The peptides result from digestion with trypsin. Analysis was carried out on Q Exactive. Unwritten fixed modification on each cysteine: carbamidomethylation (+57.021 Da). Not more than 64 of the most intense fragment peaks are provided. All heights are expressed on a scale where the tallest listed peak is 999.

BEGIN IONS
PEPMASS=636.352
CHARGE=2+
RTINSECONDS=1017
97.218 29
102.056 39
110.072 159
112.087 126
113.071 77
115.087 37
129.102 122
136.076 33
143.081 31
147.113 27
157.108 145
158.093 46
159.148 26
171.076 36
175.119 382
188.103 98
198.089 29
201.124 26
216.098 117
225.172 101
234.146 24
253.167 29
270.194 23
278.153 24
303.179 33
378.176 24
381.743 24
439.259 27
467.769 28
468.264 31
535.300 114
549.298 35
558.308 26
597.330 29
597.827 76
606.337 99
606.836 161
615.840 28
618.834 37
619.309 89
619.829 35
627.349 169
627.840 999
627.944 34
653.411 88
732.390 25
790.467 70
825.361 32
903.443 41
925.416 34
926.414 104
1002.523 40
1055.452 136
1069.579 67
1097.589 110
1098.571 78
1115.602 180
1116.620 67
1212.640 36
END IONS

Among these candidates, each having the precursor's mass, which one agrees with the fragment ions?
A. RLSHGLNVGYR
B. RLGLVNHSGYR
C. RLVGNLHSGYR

C.

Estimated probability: 99%
Peaks accounted for: y1 (175.119), y5 (619.309), y6 (732.390), y8 (903.443), y9 (1002.523), y10 (1115.602), y10++ (558.308), b2 (270.194), b6 (653.411), b7 (790.467), b8++ (439.259), b9++ (467.769), b10 (1097.589), b10++ (549.298), y1-H2O (157.108), y1-NH3 (158.093), y3-NH3 (378.176), y10-NH3 (1098.571), b2-NH3 (253.167), prec-H2O++ (627.349), prec-NH3++ (627.840), immonium H (110.072), immonium R-NH3 (112.087), immonium Y (136.076)